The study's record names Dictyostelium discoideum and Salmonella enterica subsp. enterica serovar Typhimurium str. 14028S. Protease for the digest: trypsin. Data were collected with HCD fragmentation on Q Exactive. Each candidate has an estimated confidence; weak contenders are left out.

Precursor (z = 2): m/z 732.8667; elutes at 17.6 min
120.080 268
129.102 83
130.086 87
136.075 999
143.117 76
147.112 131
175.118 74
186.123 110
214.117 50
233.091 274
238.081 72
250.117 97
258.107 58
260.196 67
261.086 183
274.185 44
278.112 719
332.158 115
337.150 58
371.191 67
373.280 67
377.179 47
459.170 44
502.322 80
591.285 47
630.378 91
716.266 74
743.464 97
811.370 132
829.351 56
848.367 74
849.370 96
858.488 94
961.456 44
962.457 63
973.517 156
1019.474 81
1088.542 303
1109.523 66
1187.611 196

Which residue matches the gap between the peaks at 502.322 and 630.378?
Gap: 128.056 | Match: glutamine (Q) | Residue mass: 128.059

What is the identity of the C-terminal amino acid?
Residue: lysine (K).

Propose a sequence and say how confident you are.
YNVDDDIQELIK (confidence 99%)

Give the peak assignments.
imm(Y) at 136.08 | b2 at 278.11 | y9 at 1088.54 | y10 at 1187.61 | b2-NH3 at 261.09 | y8 at 973.52 | y1 at 147.11 | int NV-CO at 186.12 | a2 at 250.12 | y6 at 743.46 | y7 at 858.49 | y5 at 630.38 | y1-NH3 at 130.09 | y1-H2O at 129.10 | y4 at 502.32 | int IQE at 371.19 | y2 at 260.20 | y3 at 373.28 | int QE at 258.11 | int NV at 214.12 | b3 at 377.18 | int DDDI at 459.17